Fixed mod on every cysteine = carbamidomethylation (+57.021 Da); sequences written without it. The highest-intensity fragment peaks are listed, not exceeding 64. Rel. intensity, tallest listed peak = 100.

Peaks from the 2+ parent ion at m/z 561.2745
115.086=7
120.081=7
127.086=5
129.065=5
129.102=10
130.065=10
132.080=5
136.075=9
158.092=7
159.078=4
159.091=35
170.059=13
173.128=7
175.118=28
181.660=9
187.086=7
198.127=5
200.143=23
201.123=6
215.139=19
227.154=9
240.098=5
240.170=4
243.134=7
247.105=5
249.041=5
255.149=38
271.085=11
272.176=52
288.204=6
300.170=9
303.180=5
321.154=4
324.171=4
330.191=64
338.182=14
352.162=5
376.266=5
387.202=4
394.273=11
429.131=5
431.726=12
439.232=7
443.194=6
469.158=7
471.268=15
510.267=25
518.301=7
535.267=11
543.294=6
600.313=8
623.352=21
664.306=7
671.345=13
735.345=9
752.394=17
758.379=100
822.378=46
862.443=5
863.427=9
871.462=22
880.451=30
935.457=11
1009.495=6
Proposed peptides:
1. WLSAEAM[Oxidation]AAR: confident
Chemical formula: C48H76N14O15S
Theoretical neutral mass: 1120.5335 Da
Precursor error: +0.8 ppm
Explained intensity: 42%
Bond coverage: 6 of 9
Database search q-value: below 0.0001
Protein match: Glucanase (celA1, Q79G13)
Location: 250-259
Precursor neutral mass: 1120.534 Da
Stretches of unproven order: A6-A9
Matched peaks: {"758.379": "y_8-CH4SO", "272.176": "a_2", "822.378": "y_8", "159.091": "imm(W)", "175.118": "y_1", "871.462": "y_9-CH4SO", "471.268": "y_5-CH4SO", "671.345": "y_7-CH4SO", "935.457": "y_9", "535.267": "y_5", "735.345": "y_7", "300.170": "b_2", "600.313": "y_6-CH4SO", "158.092": "y_1-NH3", "664.306": "y_6", "387.202": "b_3"}

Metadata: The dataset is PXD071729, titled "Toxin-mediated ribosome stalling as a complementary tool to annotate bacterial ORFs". This sample is of Mycobacterium tuberculosis H37Rv origin. Proteolysis: trypsin. Spectra from Orbitrap Eclipse.